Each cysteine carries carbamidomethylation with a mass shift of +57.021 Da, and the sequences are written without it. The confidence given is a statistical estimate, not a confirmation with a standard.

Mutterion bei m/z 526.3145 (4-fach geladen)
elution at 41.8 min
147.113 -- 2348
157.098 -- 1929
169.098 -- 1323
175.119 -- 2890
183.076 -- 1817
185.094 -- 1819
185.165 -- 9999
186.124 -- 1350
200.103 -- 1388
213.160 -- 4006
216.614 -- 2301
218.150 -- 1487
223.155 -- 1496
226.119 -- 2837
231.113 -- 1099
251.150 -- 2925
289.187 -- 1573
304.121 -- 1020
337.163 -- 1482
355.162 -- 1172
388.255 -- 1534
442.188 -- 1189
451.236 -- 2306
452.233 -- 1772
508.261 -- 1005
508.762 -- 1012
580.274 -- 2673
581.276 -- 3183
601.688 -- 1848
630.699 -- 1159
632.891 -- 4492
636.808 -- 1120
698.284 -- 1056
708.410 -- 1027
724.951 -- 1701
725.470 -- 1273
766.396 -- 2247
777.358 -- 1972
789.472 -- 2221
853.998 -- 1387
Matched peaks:
a2 185.165
y12²⁺ 632.891
b2 213.160
y1 147.113
y15²⁺ 789.472
y17³⁺ 601.688
y14²⁺ 724.951
y3 289.187
y4 388.255
y2 218.150
PQE internal 355.162
y18³⁺ 630.699
Leading candidate: IVSPQEALPGRKEPLVVAAK (good, 90%)
PTMs: none | Calculated mass: 2101.2259 Da | Error: +1.4 ppm | Share of listed intensity explained: 41% | Bond coverage: 9 of 19 | Species: Bos taurus | Observed mass: 2101.229 Da

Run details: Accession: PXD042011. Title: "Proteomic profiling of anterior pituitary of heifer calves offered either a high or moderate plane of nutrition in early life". Species sampled: Bos taurus. The sample: material: anterior pituitary; time: 21 weeks of age. Digested with trypsin. Instrument and fragmentation method: Q Exactive HF, HCD.